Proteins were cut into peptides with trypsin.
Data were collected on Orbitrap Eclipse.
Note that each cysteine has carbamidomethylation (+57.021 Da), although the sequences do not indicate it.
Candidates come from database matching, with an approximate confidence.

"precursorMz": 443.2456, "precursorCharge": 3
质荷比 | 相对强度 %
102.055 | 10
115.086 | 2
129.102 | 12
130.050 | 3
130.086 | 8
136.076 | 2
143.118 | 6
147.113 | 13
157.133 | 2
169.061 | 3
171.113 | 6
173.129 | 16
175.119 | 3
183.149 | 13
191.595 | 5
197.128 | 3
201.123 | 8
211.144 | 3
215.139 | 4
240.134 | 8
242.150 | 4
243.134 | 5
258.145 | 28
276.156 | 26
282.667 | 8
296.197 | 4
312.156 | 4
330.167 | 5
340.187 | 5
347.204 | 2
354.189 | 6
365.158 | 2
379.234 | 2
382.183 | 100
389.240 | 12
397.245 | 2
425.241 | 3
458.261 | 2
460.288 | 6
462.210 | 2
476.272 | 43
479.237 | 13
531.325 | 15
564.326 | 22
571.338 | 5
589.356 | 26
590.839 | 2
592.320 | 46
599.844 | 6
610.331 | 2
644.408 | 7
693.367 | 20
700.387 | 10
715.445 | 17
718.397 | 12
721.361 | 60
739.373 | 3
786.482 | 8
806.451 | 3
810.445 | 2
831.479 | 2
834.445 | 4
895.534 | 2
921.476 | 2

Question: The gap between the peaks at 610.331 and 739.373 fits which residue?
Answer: The step is 129.042; glutamate (E) has residue mass 129.043 and matches it.

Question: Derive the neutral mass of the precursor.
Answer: 1326.715 Da, calculated as (m/z − 1.00728) × 3.

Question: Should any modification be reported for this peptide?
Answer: No, none to report.

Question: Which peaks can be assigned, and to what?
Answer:
y1 +K	147.11
y2 +E	276.16
y3 +I	389.24
y4 +S	476.27
y5 +L	589.36
y6 +E	718.40
y7 +L	831.48
y10^2 +GRP	571.34
y11^2 +G	599.84
b6	610.33
b7 +E	739.37
y1-H2O	129.10
y1-NH3	130.09
y2-H2O	258.15
y4-H2O	458.26
y6-H2O	700.39
y11-H2O^2	590.84
b2-H2O	169.06
b4-H2O	382.18
b4-H2O^2	191.60
b5-H2O	479.24
b6-H2O	592.32
b7-H2O	721.36
b8-H2O	834.45
b9-H2O	921.48
a1	102.06
int(LS-CO)	173.13
int(PL-CO)	183.15
int(LS)	201.12
int(PL)	211.14
int(LE-CO)	215.14
int(LE)	243.13
int(ELS-H2O)	312.16
int(ELS)	330.17
int(PLE)	340.19

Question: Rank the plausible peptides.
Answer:
1. EGGRPLELSIEK (near certain)

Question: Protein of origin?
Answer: Rieske domain-containing protein (KIW84_071846, A0A9D4VJC8, Pisum sativum), residues 274 to 285.

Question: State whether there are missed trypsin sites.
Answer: It has none.

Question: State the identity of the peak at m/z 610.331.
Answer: The ion b6 gives the peak at m/z 610.331; it corresponds to the first 6 residues (EGGRPL), charge 1+.